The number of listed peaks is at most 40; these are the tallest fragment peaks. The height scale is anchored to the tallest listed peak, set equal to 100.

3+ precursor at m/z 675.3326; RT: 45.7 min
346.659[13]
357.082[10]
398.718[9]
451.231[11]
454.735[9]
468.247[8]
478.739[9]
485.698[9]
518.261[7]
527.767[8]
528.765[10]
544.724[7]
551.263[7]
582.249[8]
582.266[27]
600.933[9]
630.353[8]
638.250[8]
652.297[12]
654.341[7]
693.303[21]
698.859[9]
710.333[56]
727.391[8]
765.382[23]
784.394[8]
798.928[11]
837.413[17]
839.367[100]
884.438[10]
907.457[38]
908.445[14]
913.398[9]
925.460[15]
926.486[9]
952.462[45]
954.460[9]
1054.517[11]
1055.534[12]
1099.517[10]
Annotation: 451.231 -> y3, 582.266 -> y4, 710.333 -> y5, 839.367 -> y6, 952.462 -> y7, 1099.517 -> y8, 925.460 -> b9, 693.303 -> y5-NH3, 346.659 -> y5-H2O++, 582.249 -> b5-NH3, 652.297 -> b6-H2O, 765.382 -> b7-H2O, 837.413 -> b8-NH3, 907.457 -> b9-H2O, 908.445 -> b9-NH3, 1054.517 -> b10-H2O, 527.767 -> b10-H2O++, 518.261 -> internal FLEQ, 654.341 -> internal PDKEAL
Proposed peptides:
* EPDKEALAAFLEQMEFR	0.90
Theoretical neutral mass: 2022.9721 Da; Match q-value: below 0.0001; Protein match: DNA polymerase I (polA, A0A0H3CCK5); Position in protein: 282-298; Organism: Caulobacter vibrioides; Order taken from the database: E1-A9, E15-R17

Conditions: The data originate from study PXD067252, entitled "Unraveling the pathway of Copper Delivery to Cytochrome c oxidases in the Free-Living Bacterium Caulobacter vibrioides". Taxon: Caulobacter vibrioides NA1000. Sample details: strain: NA1000; material: whole cells. Cleaved with trypsin. These spectra were measured on timsTOF Pro.